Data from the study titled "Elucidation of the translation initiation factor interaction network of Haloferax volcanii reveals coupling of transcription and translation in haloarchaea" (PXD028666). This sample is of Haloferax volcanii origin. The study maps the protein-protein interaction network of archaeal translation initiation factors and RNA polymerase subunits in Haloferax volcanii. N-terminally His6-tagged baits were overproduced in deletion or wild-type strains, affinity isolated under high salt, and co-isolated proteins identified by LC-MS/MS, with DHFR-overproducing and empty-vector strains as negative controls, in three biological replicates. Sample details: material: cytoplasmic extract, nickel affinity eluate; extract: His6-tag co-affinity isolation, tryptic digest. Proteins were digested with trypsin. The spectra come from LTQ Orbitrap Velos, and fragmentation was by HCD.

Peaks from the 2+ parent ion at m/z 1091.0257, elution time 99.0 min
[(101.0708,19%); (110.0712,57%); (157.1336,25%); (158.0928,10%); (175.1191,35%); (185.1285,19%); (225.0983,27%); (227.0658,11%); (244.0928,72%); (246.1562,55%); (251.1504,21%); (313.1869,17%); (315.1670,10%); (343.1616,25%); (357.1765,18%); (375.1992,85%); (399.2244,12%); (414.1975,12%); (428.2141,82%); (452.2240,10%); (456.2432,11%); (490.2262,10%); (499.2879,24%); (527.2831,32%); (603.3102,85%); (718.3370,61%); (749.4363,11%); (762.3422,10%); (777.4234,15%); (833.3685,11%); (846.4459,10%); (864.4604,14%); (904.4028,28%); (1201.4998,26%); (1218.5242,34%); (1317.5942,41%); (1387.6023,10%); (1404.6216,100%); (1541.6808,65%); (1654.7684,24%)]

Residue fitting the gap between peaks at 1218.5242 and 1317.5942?
The gap comes to 99.0700. The residue that fits is valine (V), residue mass 99.0684.

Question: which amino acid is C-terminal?
R = arginine.

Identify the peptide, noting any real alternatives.
ALQDVLHSVQGEADDLDEAR, secure, 99%

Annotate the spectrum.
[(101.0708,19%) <immonium Q>; (110.0712,57%) <immonium H>; (157.1336,25%) <a2>; (158.0928,10%) <y1-NH3>; (175.1191,35%) <y1>; (185.1285,19%) <b2>; (225.0983,27%) <HS internal>; (227.0658,11%) <unknown>; (244.0928,72%) <QD internal>; (246.1562,55%) <y2>; (251.1504,21%) <LH internal>; (313.1869,17%) <b3>; (315.1670,10%) <SVQ internal>; (343.1616,25%) <QDV internal>; (357.1765,18%) <LQD internal>; (375.1992,85%) <y3>; (399.2244,12%) <unknown>; (414.1975,12%) <VQGE internal>; (428.2141,82%) <b4>; (452.2240,10%) <HSVQ internal>; (456.2432,11%) <LQDV internal>; (490.2262,10%) <y4>; (499.2879,24%) <a5>; (527.2831,32%) <b5>; (603.3102,85%) <y5>; (718.3370,61%) <y6>; (749.4363,11%) <a7>; (762.3422,10%) <y14-H2O²⁺>; (777.4234,15%) <b7>; (833.3685,11%) <y7>; (846.4459,10%) <b8-H2O>; (864.4604,14%) <b8>; (904.4028,28%) <y8>; (1201.4998,26%) <y11-NH3>; (1218.5242,34%) <y11>; (1317.5942,41%) <y12>; (1387.6023,10%) <y13-NH3>; (1404.6216,100%) <y13>; (1541.6808,65%) <y14>; (1654.7684,24%) <y15>]

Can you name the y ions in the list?
y1, y2, y3, y4, y5, y6, y7, y8, y11, y12, y13, y14 and y15.